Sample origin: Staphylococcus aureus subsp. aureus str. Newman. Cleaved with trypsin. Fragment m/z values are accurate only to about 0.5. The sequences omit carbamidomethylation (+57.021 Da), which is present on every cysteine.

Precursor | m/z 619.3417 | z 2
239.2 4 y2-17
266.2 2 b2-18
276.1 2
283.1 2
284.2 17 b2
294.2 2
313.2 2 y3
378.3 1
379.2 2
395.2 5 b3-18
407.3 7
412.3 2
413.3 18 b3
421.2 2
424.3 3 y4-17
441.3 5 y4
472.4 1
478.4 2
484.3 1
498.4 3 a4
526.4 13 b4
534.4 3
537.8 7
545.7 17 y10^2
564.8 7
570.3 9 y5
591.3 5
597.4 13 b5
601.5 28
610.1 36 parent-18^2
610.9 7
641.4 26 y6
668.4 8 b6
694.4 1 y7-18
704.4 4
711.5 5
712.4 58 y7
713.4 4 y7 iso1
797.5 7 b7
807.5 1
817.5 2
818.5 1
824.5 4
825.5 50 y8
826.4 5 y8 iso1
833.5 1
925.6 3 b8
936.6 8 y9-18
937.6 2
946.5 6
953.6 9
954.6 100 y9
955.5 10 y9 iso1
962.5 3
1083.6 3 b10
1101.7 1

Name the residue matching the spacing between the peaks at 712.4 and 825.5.
Delta = 113.1; match: leucine or isoleucine (L/I) (residue mass 113.1).

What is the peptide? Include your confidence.
1. FK(+8)EIAAEQGTK(+8) [0.99]

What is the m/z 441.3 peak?
m/z 441.3 is due to y4, that is, the last 4 residues (QGTK), charge 1+.

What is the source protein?
Dihydrolipoyllysine-residue acetyltransferase component of pyruvate dehydrogenase complex (pdhC, Q59821), residues 244 to 254 (shared; other genes: 3).